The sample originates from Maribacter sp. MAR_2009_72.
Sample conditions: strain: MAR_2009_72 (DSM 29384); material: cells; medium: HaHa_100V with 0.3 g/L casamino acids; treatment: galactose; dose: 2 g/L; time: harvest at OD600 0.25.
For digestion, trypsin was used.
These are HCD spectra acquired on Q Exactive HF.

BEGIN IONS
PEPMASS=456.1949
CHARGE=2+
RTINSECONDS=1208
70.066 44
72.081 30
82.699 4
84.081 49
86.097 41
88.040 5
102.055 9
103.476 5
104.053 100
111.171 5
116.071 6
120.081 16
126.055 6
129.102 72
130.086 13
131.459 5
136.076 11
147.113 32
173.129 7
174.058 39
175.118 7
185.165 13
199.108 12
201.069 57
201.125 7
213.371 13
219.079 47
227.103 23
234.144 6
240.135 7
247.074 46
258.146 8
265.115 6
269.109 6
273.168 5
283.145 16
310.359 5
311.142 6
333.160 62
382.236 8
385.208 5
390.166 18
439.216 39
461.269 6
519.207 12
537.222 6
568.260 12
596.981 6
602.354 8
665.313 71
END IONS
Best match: MDPEYEK (90%)
PTMs: none | Molecular formula: C39H58N8O15S | Monoisotopic mass: 910.3742 Da | Precursor mass error: +1.1 ppm | Bonds covered: 4 of 6 | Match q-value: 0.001 | Protein match: Catalase-peroxidase (katG, A0A223V5G8) | Location: 395-401 | Observed mass: 910.375 Da
Annotation: 70.066 = immonium P | 84.081 = immonium K-NH3 | 88.040 = immonium D | 102.055 = immonium E | 104.053 = immonium M | 129.102 = y1-H2O | 130.086 = y1-NH3 | 136.076 = immonium Y | 147.113 = y1 | 199.108 = internal-PE-CO | 219.079 = a2 | 227.103 = internal-PE | 247.074 = b2 | 258.146 = y2-H2O | 333.160 = y5(2+) | 390.166 = internal-PEY | 439.216 = y3 | 519.207 = internal-PEYE | 568.260 = y4 | 665.313 = y5